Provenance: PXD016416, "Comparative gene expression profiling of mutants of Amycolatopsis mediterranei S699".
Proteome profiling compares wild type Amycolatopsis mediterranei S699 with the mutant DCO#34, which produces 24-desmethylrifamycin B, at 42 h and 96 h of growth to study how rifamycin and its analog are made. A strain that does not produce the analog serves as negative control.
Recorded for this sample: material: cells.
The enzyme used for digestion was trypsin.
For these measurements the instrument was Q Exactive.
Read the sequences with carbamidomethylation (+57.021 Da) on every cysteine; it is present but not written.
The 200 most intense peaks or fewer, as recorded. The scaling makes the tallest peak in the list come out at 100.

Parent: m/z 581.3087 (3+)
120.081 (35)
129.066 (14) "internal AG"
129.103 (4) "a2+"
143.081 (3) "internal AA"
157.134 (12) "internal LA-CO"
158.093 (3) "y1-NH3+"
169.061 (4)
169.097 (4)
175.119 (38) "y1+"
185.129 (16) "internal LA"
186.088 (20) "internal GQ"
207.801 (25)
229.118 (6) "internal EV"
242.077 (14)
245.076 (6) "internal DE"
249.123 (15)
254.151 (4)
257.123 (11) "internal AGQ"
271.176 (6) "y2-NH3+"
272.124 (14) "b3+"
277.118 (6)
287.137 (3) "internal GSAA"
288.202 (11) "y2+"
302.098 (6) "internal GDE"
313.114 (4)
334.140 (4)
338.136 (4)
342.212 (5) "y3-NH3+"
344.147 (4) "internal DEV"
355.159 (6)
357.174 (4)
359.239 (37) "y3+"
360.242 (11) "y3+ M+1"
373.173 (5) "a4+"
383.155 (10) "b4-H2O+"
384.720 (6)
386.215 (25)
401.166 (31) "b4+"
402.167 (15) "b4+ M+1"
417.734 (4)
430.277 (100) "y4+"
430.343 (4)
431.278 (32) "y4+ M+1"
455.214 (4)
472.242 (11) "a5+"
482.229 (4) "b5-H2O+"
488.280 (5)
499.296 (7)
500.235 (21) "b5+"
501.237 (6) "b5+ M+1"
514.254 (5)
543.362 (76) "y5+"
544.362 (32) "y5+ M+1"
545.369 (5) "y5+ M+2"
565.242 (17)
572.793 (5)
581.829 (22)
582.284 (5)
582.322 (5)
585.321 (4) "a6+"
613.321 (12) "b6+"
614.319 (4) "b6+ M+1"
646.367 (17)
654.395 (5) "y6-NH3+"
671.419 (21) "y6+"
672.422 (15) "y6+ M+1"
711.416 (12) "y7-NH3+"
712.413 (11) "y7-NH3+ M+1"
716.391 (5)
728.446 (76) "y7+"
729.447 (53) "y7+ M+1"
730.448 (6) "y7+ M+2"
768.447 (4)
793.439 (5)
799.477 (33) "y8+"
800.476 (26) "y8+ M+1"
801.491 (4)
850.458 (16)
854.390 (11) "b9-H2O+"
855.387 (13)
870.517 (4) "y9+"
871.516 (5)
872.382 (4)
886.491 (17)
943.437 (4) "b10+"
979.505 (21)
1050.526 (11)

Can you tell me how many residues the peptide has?
18 residues.

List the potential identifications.
VGDEVIDGSAAGQLAALR, probability 0.99

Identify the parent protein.
ATP synthase subunit delta (atpH, A0A9R0P4Z2), residues 251 to 268.

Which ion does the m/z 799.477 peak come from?
Peak m/z 799.477 -> y8+: the last 8 residues (AGQLAALR), charge 1+.